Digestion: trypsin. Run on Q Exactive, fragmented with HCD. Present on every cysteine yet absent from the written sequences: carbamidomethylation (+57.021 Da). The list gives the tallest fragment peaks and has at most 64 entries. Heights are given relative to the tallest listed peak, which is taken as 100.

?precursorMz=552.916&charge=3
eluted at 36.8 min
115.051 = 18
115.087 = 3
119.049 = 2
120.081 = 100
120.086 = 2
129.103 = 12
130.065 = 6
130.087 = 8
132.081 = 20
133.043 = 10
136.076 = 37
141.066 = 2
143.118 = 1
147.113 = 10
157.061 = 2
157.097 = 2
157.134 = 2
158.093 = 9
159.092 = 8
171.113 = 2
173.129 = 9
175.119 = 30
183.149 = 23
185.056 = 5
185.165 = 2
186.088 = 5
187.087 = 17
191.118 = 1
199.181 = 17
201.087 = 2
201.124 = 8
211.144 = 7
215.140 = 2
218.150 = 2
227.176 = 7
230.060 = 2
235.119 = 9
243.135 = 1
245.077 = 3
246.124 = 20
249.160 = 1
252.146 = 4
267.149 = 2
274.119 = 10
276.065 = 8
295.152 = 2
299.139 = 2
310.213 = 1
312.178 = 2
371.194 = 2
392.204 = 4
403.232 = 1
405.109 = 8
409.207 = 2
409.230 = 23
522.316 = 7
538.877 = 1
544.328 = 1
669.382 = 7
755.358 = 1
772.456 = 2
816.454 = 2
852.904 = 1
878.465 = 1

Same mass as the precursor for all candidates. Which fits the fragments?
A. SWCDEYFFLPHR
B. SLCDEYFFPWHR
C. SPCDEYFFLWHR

A, peptide SWCDEYFFLPHR. Per candidate, the matched b and y ions number 7 for A, 3 for B and 2 for C.

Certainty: confident, 99%
Labelled peaks:
120.081: imm(F)
133.043: imm(C(cam))
136.076: imm(Y)
158.093: y1-NH3
159.092: imm(W)
175.119: y1
183.149: internal-LP-CO
211.144: internal-LP
235.119: internal-PH
245.077: internal-DE
246.124: a2
274.119: b2
276.065: internal-CD
295.152: y2-NH3
312.178: y2
392.204: y3-NH3
405.109: internal-CDE
409.230: y3
522.316: y4
669.382: y5
816.454: y6